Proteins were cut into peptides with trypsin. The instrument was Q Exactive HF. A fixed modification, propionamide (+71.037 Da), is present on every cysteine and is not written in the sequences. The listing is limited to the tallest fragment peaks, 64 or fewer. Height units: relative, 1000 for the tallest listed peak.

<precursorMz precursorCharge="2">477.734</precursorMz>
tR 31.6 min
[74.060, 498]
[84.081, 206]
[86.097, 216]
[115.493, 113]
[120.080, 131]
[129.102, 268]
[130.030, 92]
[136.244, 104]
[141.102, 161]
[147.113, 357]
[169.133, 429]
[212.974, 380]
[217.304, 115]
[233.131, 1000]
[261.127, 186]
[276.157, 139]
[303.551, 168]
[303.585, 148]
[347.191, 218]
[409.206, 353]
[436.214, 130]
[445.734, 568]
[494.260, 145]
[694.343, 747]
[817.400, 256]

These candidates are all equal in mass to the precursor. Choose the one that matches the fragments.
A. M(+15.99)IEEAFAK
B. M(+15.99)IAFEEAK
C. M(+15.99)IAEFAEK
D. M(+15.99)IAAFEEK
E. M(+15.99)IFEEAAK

Chosen: C (M(+15.99)IAEFAEK). Ion matches (b and y): 3 for A, 4 for B, 6 for C, 4 for D and 3 for E.

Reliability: firm, 99%
Peak identities: 147.113 [y1], 276.157 [y2], 347.191 [y3], 494.260 [y4], 694.343 [y6], 261.127 [b2], 129.102 [y1-H2O], 233.131 [a2], 445.734 [p-CH4SO 2+], 84.081 [imm K-NH3], 86.097 [imm L/I], 120.080 [imm F]